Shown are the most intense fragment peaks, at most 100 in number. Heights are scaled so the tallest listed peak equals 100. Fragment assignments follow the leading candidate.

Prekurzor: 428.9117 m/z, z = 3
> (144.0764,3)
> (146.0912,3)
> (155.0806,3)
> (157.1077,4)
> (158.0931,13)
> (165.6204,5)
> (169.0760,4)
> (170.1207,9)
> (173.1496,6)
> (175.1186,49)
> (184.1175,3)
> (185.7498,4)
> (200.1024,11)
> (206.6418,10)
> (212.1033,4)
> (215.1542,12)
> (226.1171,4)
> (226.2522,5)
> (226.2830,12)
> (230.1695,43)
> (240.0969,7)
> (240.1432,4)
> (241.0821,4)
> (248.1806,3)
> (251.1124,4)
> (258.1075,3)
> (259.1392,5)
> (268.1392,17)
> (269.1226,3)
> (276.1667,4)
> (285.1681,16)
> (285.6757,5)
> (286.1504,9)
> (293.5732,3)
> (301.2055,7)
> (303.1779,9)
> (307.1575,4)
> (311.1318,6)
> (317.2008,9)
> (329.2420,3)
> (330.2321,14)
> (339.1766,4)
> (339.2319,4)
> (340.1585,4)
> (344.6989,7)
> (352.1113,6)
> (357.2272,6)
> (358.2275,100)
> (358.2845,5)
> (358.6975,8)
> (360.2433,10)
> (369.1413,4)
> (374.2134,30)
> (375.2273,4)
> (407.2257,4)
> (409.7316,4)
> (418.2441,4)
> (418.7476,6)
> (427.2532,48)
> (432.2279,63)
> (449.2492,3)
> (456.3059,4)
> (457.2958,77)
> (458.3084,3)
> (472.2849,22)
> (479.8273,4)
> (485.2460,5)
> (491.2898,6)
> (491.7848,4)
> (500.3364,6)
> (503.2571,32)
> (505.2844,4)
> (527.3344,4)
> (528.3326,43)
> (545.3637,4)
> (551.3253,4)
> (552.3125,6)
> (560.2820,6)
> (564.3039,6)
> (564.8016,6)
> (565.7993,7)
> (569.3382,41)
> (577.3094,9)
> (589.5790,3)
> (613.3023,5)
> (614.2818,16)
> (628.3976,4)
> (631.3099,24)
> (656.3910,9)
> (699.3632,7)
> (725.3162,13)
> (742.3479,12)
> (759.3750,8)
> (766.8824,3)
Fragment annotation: 175.12 (y1 +R), 276.17 (y2 +T), 472.28 (y4 +PV), 569.34 (y5 +P), 427.25 (y7++ +QR), 317.20 (b1 +(+229.16)-S), 432.23 (b2 +D), 560.28 (b3 +Q), 358.70 (b4++ +R), 407.23 (b5++ +P), 505.28 (b7++ +PV), 157.11 (y1-H2O), 158.09 (y1-NH3), 259.14 (y2-NH3), 357.23 (y3-H2O), 551.33 (y5-H2O), 552.31 (y5-NH3), 418.24 (y7-H2O++), 699.36 (b4-NH3), 230.17 (intact tag)
Best hit: (+229.16)-SDQRPPVTR
Confidence in the match: confident, 99%
Modifications: a TMT 6/10/11-plex tag on the N-terminus
Elemental formula: C51[13C]4H94N17[15N]O17
Backbone bonds with an ion: 7 of 8
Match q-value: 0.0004
Source protein: Inositol polyphosphate-4-phosphatase type I A (INPP4A, Q96PE3)

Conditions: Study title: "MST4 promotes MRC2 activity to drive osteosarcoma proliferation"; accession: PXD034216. Taxon: Homo sapiens. The protease used was trypsin. Spectra were acquired by HCD fragmentation; the instrument was Orbitrap Fusion.